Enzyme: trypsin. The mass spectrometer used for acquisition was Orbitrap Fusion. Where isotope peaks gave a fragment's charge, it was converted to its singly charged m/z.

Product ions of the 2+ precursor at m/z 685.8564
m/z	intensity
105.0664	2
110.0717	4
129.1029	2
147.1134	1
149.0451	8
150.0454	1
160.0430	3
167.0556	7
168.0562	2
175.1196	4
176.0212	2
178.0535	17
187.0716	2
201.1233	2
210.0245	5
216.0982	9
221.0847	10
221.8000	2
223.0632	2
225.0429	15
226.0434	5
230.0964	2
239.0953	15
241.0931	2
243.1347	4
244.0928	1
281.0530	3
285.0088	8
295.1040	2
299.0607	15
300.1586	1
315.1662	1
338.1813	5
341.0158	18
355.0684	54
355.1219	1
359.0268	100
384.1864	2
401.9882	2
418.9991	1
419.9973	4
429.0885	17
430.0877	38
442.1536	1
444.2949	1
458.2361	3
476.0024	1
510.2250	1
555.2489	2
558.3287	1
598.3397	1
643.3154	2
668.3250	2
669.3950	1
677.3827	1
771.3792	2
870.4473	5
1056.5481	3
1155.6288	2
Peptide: SQVSVVQGQPGER (confidence 90%)
Mods: none
Elemental formula: C56H95N19O21
Precursor error: +2.4 ppm
Share of listed intensity explained: 8%
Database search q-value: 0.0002
Precursor neutral mass: 1369.698 Da
Annotation:
216.0982,b2
870.4473,y8
175.1196,y1
1056.5481,y10
458.2361,y4
771.3792,y7
643.3154,y6
384.1864,b4-H2O
1155.6288,y11
315.1662,b3